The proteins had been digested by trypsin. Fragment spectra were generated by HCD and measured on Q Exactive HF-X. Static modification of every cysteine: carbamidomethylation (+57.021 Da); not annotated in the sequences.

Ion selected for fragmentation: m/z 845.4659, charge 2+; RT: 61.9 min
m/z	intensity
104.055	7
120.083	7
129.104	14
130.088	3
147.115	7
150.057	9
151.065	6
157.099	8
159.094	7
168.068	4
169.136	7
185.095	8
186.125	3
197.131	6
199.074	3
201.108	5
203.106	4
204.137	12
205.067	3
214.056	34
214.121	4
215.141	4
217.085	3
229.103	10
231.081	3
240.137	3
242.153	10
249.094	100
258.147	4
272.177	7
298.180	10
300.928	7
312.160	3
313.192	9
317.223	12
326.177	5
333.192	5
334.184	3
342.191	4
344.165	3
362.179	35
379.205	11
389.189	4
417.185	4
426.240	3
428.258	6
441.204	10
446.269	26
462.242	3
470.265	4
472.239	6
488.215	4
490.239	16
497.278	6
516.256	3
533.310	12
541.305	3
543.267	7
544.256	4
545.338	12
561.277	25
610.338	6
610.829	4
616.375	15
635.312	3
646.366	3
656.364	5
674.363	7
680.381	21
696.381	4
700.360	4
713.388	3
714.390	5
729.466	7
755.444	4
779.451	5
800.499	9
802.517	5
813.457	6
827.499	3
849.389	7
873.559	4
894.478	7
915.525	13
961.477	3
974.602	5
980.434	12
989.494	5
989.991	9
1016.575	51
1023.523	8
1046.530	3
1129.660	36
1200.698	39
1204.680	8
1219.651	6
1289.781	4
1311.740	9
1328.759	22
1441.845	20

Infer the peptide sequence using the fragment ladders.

The precursor's neutral mass is 1688.917 Da, given m/z 845.4659 and charge 2+.

y ladder (C-terminus first), start = water + proton (19.018):
y1 147.115: +128.097 = K
y2 204.137: +57.022 = G
y3 317.223: +113.086 = L/I
y4 446.269: +129.046 = E
y5 545.338: +99.069 = V
y6 616.375: +71.037 = A
y7 729.466: +113.091 = L/I
y8 800.499: +71.033 = A
y9 915.525: +115.026 = D
y10 1016.575: +101.050 = T
y11 1129.660: +113.085 = L/I
y12 1200.698: +71.038 = A
y13 1328.759: +128.061 = Q
y14 1441.845: +113.086 = L/I
Subtracting the last y ion from MH+: 248.08 = a gap that could be M(+15.99) + T

b ladder, read from the N-terminal end, beginning with a proton (1.007):
b2 249.094: +248.087 = a gap that could be M(+15.99) + T
b3 362.179: +113.085 = L/I
b4 490.239: +128.060 = Q
b5 561.277: +71.038 = A
b6 674.363: +113.086 = L/I
b? 961.477: +287.114 = a gap that could be T + W

Partial sequence: [248.087]LQALTDALAVELGK. Each L may be isoleucine.

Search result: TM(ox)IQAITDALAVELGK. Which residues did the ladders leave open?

The gap of 248.087 is TM(ox), calculated 248.083.
The whole peptide comes to 1688.902 Da, against 1688.917 measured.

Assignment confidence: 0.90
Ion assignments: {"104.055": "M immonium", "129.104": "y1-H2O+", "130.088": "y1-NH3+", "147.115": "y1+", "185.095": "b2-CH4SO+", "186.125": "y2-H2O+", "197.131": "IT-H2O internal", "199.074": "TD-H2O internal", "204.137": "y2+", "215.141": "IT internal", "217.085": "TD internal", "231.081": "b2-H2O+", "242.153": "IQ internal", "249.094": "b2+", "298.180": "b3-CH4SO+", "313.192": "IQA internal", "317.223": "y3+", "334.184": "a3+", "344.165": "b3-H2O+", "362.179": "b3+", "389.189": "M(ox)IQ internal", "426.240": "b4-CH4SO+", "428.258": "y4-H2O+", "446.269": "y4+", "462.242": "a4+", "490.239": "b4+", "497.278": "b5-CH4SO+", "543.267": "b5-H2O+", "544.256": "b5-NH3+", "545.338": "y5+", "561.277": "b5+", "616.375": "y6+", "646.366": "a6+", "656.364": "y13-NH3++", "674.363": "b6+", "729.466": "y7+", "800.499": "y8+", "915.525": "y9+", "961.477": "b9+", "1016.575": "y10+", "1129.660": "y11+", "1200.698": "y12+", "1311.740": "y13-NH3+", "1328.759": "y13+", "1441.845": "y14+"}